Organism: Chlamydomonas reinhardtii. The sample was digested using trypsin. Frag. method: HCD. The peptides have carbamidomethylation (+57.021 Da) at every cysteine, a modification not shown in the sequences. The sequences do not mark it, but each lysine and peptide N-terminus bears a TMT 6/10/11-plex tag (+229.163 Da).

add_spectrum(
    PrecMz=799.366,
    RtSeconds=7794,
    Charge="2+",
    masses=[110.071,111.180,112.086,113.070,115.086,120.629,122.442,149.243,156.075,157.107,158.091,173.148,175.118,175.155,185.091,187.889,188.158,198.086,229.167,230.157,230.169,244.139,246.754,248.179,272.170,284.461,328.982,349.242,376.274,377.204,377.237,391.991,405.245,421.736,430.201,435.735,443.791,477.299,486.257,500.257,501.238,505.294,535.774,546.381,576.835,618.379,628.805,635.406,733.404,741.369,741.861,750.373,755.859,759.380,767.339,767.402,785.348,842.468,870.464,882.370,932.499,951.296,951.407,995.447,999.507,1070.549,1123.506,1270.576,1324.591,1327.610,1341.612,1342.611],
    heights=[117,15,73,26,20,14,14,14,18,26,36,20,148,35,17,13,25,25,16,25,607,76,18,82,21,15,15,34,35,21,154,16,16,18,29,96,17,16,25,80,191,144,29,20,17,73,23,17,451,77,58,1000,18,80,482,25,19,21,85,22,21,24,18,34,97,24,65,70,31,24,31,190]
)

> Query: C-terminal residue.
Arginine, i.e. R.

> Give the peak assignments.
110.071 -> imm(H), 112.086 -> imm(R-NH3), 157.107 -> y1-H2O, 158.091 -> y1-NH3, 175.118 -> y1, 230.169 -> intact tag, 244.139 -> y2-H3PO4, 349.242 -> a1, 377.237 -> b1, 430.201 -> y4-H3PO4, 435.735 -> b5^2, 477.299 -> a2, 500.257 -> b6^2, 501.238 -> y5-H3PO4, 505.294 -> b2, 535.774 -> b7^2, 618.379 -> b3, 628.805 -> b9^2, 733.404 -> b4, 750.373 -> parent-H3PO4^2, 767.339 -> y7-H3PO4, 842.468 -> a5, 870.464 -> b5, 882.370 -> y8-H3PO4, 995.447 -> y9-H3PO4, 999.507 -> b6, 1070.549 -> b7, 1123.506 -> y10-H3PO4

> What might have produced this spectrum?
FQLDHEAGES[Phospho]R
Match probability: 99%
Competing matches: none found